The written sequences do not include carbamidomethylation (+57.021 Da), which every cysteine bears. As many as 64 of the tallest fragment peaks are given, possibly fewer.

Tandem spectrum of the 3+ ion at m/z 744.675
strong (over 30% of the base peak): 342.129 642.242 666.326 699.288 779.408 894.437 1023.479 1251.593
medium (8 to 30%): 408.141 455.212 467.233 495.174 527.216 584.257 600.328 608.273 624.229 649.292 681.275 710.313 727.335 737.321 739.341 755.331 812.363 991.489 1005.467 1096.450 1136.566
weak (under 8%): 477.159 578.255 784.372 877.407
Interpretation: FSYEDIPEDLEDLAQEYR [99%]
Formula: C99H142N22O37
Calculated monoisotopic mass: 2230.9906 Da
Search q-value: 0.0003
Order taken from the database: F1-E4, P7-E8, A14-Q15, E16-R18
What each peak is:
y3+ +EYR: 467.233
y5+ +AQ: 666.326
y6+ +L: 779.408
y7+ +D: 894.437
y8+ +E: 1023.479
y9+ +L: 1136.566
y10+ +D: 1251.593
y12++ +PE: 739.341
b4+: 527.216
b5+ +D: 642.242
b6+ +I: 755.331
b9+ +PED: 1096.450
y4-NH3+: 578.255
y5-NH3+: 649.292
y7-NH3+: 877.407
y8-H2O+: 1005.467
b5-H2O+: 624.229
b6-H2O+: 737.321
a6+: 727.335
int PED: 342.129
int YED: 408.141
int SYED: 495.174
int PEDLE: 584.257
int PEDLED: 699.288

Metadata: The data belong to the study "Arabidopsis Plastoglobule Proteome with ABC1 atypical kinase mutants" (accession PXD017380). The sample originates from Arabidopsis thaliana. Sample conditions: strain: Col-0; time: 2.5 weeks growth; medium: soil, 16 hour photoperiod. The peptides result from digestion with trypsin. MS instrument: Q Exactive.